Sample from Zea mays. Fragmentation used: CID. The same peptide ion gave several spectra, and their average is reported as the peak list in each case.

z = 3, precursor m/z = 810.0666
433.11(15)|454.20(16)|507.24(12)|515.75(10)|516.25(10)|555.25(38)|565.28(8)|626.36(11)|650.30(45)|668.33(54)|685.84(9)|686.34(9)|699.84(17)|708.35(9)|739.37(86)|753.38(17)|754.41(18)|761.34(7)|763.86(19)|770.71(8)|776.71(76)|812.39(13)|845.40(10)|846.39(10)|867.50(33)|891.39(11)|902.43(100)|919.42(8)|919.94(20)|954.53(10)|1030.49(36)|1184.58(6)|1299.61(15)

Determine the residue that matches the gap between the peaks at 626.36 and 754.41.
The residue mass of glutamine (Q) is 128.06, which matches the gap of 128.05.

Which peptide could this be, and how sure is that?
1) LVLHYQISDDDVQYALTC[Carbamidomethyl]FK, probability 99%

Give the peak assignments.
y7 902.43
y6 739.37
y5 668.33
b11++ 650.30
y4 555.25
y8 1030.49
b7 867.50
b13++ 763.86
b6 754.41
b12++ 699.84
y3 454.20
b11 1299.61
int(SDDD) 433.11
b5 626.36
b8 954.53
y8++ isotope 516.25
b14++ 845.40
y8++ 515.75
y9++ 565.28
b10 1184.58